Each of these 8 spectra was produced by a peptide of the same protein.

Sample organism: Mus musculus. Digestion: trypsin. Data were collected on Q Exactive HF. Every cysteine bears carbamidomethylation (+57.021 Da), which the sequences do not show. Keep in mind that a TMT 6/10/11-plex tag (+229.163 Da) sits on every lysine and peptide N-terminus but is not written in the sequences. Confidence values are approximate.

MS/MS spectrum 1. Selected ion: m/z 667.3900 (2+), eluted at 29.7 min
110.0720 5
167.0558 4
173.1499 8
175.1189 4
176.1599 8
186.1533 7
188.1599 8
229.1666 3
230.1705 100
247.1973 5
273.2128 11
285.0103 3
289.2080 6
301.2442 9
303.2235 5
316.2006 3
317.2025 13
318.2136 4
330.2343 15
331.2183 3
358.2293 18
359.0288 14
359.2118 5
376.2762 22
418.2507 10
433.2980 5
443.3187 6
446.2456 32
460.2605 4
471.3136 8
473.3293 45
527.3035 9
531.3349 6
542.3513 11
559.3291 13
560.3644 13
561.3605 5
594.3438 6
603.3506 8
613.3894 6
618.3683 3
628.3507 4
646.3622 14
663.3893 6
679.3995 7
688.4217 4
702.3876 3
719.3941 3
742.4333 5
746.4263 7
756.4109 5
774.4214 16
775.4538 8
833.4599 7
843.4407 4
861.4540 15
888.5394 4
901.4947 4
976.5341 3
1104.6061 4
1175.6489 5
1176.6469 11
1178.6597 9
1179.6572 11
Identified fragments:
* 376.2762 = y1
* 473.3293 = y2
* 560.3644 = y3
* 688.4217 = y4
* 775.4538 = y5
* 888.5394 = y6
* 317.2025 = b1
* 446.2456 = b2
* 559.3291 = b3
* 646.3622 = b4
* 774.4214 = b5
* 861.4540 = b6
* 542.3513 = y3-18
* 628.3507 = b4-18
* 756.4109 = b5-18
* 843.4407 = b6-18
* 289.2080 = a1
* 418.2507 = a2
* 531.3349 = a3
* 618.3683 = a4
* 746.4263 = a5
* 833.4599 = a6
* 230.1705 = intact tag
ID: SELSQSPK
Conf.: very high

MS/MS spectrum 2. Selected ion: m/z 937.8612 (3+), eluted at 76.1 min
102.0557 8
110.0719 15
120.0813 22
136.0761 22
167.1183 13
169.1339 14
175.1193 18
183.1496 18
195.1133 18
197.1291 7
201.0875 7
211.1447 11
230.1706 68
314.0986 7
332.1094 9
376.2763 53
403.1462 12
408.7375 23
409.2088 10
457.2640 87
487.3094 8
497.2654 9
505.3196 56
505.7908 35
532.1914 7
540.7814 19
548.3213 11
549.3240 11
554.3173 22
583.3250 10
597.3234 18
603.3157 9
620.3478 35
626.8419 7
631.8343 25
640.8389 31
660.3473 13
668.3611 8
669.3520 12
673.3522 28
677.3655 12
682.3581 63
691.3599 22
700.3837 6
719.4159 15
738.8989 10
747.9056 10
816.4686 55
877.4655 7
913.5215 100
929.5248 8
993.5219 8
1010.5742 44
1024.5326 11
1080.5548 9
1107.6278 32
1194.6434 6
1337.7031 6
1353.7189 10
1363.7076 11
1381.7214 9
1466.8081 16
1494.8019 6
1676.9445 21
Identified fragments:
* 376.2763 = y1
* 505.3196 = y2
* 620.3478 = y3
* 719.4159 = y4
* 816.4686 = y5
* 408.7375 = y5(2+)
* 913.5215 = y6
* 457.2640 = y6(2+)
* 1010.5742 = y7
* 505.7908 = y7(2+)
* 1107.6278 = y8
* 554.3173 = y8(2+)
* 993.5219 = b6
* 497.2654 = b6(2+)
* 1080.5548 = b7
* 540.7814 = b7(2+)
* 597.3234 = b8(2+)
* 640.8389 = b9(2+)
* 1381.7214 = b10
* 691.3599 = b10(2+)
* 1494.8019 = b11
* 747.9056 = b11(2+)
* 487.3094 = y2-18
* 603.3157 = y3-17
* 700.3837 = b4-17
* 631.8343 = b9-18(2+)
* 1363.7076 = b10-18
* 682.3581 = b10-18(2+)
* 738.8989 = b11-18(2+)
* 1353.7189 = a10
* 1466.8081 = a11
* 167.1183 = internal PP-28
* 169.1339 = internal PV-28
* 183.1496 = internal LP-28
* 195.1133 = internal PP
* 197.1291 = internal PV
* 211.1447 = internal LP
* 409.2088 = internal PPVD
* 102.0557 = imm. E
* 120.0813 = imm. F
* 230.1706 = intact tag
ID: TRTEFESLSTLPLPPPPVDEK
Conf.: very high

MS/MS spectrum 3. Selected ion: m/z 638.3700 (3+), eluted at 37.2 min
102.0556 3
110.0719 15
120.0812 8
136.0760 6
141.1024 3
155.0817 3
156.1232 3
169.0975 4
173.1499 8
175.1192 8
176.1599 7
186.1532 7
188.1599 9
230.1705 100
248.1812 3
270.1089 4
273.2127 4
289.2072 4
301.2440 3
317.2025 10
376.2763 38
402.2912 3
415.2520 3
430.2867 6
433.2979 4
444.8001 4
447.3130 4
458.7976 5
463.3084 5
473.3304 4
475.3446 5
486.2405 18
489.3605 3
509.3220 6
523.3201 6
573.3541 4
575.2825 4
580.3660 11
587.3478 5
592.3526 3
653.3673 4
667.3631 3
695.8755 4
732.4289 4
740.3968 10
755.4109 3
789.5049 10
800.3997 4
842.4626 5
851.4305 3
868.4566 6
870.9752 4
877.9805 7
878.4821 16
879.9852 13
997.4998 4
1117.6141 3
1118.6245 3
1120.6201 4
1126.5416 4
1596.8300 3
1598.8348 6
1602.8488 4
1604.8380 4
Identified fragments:
* 376.2763 = y1
* 580.3660 = y3
* 740.3968 = y4
* 868.4566 = y5
* 997.4998 = y6
* 1126.5416 = y7
* 317.2025 = b1
* 430.2867 = b2
* 458.7976 = b4(2+)
* 523.3201 = b5(2+)
* 587.3478 = b6(2+)
* 667.3631 = b7(2+)
* 695.8755 = b8(2+)
* 851.4305 = y5-17
* 289.2072 = a1
* 402.2912 = a2
* 102.0556 = imm. E
* 120.0812 = imm. F
* 230.1705 = intact tag
ID: SLKEEQCGFK
Conf.: high

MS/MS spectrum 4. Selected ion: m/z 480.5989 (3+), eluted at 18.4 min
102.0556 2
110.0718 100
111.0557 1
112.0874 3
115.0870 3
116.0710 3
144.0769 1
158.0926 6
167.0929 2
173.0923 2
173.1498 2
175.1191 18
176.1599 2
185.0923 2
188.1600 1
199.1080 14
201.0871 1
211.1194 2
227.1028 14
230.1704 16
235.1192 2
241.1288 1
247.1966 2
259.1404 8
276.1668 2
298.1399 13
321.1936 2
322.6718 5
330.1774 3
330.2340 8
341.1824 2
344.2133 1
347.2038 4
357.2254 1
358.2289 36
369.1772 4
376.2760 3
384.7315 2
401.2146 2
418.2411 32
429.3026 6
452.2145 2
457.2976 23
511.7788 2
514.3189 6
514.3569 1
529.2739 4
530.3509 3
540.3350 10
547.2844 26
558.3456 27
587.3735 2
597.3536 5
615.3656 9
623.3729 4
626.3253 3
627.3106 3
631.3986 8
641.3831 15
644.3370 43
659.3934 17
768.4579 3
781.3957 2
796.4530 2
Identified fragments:
* 175.1191 = y1
* 276.1668 = y2
* 347.2038 = y3
* 418.2411 = y4
* 547.2844 = y5
* 644.3370 = y6
* 322.6718 = y6(2+)
* 781.3957 = y7
* 358.2289 = b1
* 457.2976 = b2
* 558.3456 = b3
* 659.3934 = b4
* 796.4530 = b5
* 511.7788 = b7(2+)
* 158.0926 = y1-17
* 259.1404 = y2-17
* 330.1774 = y3-17
* 401.2146 = y4-17
* 529.2739 = y5-18
* 626.3253 = y6-18
* 627.3106 = y6-17
* 540.3350 = b3-18
* 641.3831 = b4-18
* 330.2340 = a1
* 429.3026 = a2
* 530.3509 = a3
* 631.3986 = a4
* 768.4579 = a5
* 173.0923 = internal AT
* 199.1080 = internal PE-28
* 201.0871 = internal EA
* 227.1028 = internal PE
* 235.1192 = internal HP
* 298.1399 = internal PEA
* 369.1772 = internal PEAA
* 102.0556 = imm. E
* 110.0718 = imm. H
* 112.0874 = imm. R-17
* 230.1704 = intact tag
ID: QVTTHPEAATR
Conf.: very high

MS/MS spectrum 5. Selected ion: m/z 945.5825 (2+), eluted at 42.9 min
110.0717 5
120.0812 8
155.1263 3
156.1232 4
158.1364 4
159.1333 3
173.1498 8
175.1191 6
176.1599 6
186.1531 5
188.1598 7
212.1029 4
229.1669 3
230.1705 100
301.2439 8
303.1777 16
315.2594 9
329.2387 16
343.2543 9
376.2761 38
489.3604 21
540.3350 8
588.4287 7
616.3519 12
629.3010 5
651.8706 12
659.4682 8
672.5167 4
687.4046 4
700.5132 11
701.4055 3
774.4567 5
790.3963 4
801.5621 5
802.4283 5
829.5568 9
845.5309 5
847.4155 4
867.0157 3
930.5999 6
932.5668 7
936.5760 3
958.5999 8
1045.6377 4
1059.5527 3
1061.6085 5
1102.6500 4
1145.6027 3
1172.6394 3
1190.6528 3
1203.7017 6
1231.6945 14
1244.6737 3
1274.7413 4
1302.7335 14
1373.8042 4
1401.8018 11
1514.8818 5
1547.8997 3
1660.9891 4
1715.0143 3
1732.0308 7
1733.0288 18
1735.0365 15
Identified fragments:
* 376.2761 = y1
* 489.3604 = y2
* 588.4287 = y3
* 659.4682 = y4
* 845.5309 = y6
* 932.5668 = y7
* 1061.6085 = y8
* 1190.6528 = y9
* 1547.8997 = y10
* 774.4567 = y10(2+)
* 343.2543 = b1
* 700.5132 = b2
* 829.5568 = b3
* 958.5999 = b4
* 1045.6377 = b5
* 1102.6500 = b6
* 1231.6945 = b7
* 616.3519 = b7(2+)
* 1302.7335 = b8
* 651.8706 = b8(2+)
* 1401.8018 = b9
* 701.4055 = b9(2+)
* 1514.8818 = b10
* 1172.6394 = y9-18
* 315.2594 = a1
* 672.5167 = a2
* 801.5621 = a3
* 930.5999 = a4
* 1203.7017 = a7
* 1274.7413 = a8
* 1373.8042 = a9
* 936.5760 = prec-18(2+)
* 230.1705 = intact tag
ID: IKEESGEAVLK
Conf.: very high

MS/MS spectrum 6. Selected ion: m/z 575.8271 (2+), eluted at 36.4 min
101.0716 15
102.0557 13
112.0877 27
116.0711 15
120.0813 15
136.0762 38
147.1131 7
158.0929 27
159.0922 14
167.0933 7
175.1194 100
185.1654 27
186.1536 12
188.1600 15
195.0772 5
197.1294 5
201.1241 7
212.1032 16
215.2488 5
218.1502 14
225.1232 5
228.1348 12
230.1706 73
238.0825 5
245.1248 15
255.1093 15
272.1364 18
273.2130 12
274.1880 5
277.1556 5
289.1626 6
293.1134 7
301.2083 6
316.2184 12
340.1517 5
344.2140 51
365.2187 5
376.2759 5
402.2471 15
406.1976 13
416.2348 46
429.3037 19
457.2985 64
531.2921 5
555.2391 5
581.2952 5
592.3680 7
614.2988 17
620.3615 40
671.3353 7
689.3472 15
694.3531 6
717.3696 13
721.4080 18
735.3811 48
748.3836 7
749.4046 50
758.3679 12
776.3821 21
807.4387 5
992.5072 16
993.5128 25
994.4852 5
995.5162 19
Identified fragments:
* 175.1194 = y1
* 289.1626 = y2
* 402.2471 = y3
* 531.2921 = y4
* 694.3531 = y5
* 807.4387 = y6
* 344.2140 = b1
* 457.2985 = b2
* 620.3615 = b3
* 749.4046 = b4
* 158.0929 = y1-17
* 272.1364 = y2-17
* 316.2184 = a1
* 429.3037 = a2
* 592.3680 = a3
* 721.4080 = a4
* 228.1348 = internal LN
* 277.1556 = internal LY
* 293.1134 = internal YE
* 406.1976 = internal LYE
* 102.0557 = imm. E
* 112.0877 = imm. R-17
* 136.0762 = imm. Y
* 230.1706 = intact tag
ID: NLYELNR
Conf.: very high

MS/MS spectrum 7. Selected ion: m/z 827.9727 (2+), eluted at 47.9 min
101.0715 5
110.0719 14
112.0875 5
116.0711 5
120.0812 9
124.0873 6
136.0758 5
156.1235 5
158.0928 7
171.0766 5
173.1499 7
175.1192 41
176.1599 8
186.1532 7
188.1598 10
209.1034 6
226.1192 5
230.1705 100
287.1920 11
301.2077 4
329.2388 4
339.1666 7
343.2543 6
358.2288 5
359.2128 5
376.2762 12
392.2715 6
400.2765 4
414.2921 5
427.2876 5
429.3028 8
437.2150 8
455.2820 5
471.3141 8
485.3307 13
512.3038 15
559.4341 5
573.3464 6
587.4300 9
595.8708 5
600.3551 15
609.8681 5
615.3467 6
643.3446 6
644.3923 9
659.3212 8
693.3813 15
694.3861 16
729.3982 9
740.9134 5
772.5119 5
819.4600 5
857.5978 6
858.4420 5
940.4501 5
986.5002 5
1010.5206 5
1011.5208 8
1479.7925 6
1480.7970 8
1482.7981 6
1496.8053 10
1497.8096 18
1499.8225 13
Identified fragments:
* 175.1192 = y1
* 437.2150 = y3
* 940.4501 = y8
* 587.4300 = b1
* 772.5119 = b3
* 609.8681 = b7(2+)
* 740.9134 = b9(2+)
* 158.0928 = y1-17
* 559.4341 = a1
* 819.4600 = prec-17(2+)
* 101.0715 = imm. Q
* 112.0875 = imm. R-17
* 120.0812 = imm. F
* 230.1705 = intact tag
ID: KQGIFGEFDR
Conf.: very high

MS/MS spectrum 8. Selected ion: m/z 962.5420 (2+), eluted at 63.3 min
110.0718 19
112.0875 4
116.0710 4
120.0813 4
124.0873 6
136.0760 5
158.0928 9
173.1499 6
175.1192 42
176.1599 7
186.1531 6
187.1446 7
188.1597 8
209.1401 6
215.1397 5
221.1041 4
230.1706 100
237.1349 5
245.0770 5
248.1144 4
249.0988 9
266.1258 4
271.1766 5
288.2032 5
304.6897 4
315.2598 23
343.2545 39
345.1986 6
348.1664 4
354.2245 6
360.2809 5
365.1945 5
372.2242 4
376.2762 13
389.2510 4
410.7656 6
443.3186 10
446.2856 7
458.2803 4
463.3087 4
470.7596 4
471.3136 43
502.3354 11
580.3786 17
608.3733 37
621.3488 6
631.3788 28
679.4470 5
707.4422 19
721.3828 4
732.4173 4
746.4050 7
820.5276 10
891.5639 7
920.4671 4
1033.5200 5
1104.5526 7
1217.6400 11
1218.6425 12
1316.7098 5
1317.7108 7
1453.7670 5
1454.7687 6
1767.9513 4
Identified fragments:
* 175.1192 = y1
* 288.2032 = y2
* 389.2510 = y3
* 502.3354 = y4
* 631.3788 = y5
* 746.4050 = y6
* 1033.5200 = y9
* 1104.5526 = y10
* 1217.6400 = y11
* 1316.7098 = y12
* 1453.7670 = y13
* 343.2545 = b1
* 471.3136 = b2
* 608.3733 = b3
* 707.4422 = b4
* 820.5276 = b5
* 891.5639 = b6
* 158.0928 = y1-17
* 271.1766 = y2-17
* 372.2242 = y3-17
* 315.2598 = a1
* 443.3186 = a2
* 580.3786 = a3
* 679.4470 = a4
* 187.1446 = internal LT-28
* 209.1401 = internal HV-28
* 215.1397 = internal LT
* 237.1349 = internal HV
* 245.0770 = internal ED
* 266.1258 = internal QH
* 365.1945 = internal QHV
* 110.0718 = imm. H
* 112.0875 = imm. R-17
* 230.1706 = intact tag
* 1218.6425 = y11 iso1
* 1317.7108 = y12 iso1
* 1454.7687 = y13 iso1
ID: LQHVLAASEDELTLR
Conf.: very high

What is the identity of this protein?
Xin actin-binding repeat-containing protein 2 (Xirp2, Q4U4S6).